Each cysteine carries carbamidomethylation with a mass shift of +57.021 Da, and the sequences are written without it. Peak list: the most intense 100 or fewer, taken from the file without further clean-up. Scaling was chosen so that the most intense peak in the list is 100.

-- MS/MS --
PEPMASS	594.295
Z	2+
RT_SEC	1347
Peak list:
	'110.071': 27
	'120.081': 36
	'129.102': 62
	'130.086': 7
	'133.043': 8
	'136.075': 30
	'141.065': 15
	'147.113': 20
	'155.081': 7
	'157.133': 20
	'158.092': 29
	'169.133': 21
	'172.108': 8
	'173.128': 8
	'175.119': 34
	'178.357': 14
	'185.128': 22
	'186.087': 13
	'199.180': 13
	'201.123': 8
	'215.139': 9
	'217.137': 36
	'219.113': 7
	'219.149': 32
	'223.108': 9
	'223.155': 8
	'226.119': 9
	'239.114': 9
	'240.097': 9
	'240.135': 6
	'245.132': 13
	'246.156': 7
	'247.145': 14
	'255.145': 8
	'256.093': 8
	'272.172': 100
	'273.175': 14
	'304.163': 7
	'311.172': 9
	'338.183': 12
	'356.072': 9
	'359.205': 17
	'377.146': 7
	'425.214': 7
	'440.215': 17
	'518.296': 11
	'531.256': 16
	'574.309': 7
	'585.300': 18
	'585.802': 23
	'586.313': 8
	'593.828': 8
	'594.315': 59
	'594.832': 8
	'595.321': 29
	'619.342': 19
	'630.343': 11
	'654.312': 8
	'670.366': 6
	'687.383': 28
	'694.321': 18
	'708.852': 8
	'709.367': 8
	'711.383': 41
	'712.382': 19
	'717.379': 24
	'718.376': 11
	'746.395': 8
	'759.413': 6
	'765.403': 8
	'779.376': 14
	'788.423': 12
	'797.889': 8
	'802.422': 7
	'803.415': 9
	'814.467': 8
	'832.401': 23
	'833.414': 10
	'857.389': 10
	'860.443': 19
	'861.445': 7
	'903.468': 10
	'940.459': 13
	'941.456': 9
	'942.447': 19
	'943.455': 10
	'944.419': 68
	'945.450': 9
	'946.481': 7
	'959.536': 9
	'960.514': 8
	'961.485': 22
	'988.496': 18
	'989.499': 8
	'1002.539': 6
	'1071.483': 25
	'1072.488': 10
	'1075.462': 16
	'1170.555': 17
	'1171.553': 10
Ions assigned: 175.119 = y1; 630.343 = y5; 717.379 = y6; 832.401 = y7; 988.496 = y9; 158.092 = y1-NH3; 239.114 = b3-H2O; 240.097 = b3-NH3; 338.183 = b4-H2O; 172.108 = a2; 585.300 = prec-H2O²⁺; 585.802 = prec-H2O²⁺ 13C; 718.376 = y6 13C; 989.499 = y9 13C
Ranked matches: {"QAGVDSPNMLR": "high, 90%"}
PTMs: none | Calculated mass: 1186.5765 Da | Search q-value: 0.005 | Neutral mass: 1186.575 Da

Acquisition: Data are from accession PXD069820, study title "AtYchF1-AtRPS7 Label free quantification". Derived from Arabidopsis thaliana. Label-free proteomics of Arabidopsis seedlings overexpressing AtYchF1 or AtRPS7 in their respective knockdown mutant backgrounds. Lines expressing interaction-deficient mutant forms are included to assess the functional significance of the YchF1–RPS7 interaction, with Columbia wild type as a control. Conditions of this sample: material: whole seedlings; time: 11 days old. Enzymatic digestion was performed using trypsin. Run on Orbitrap Fusion Lumos, fragmented with HCD.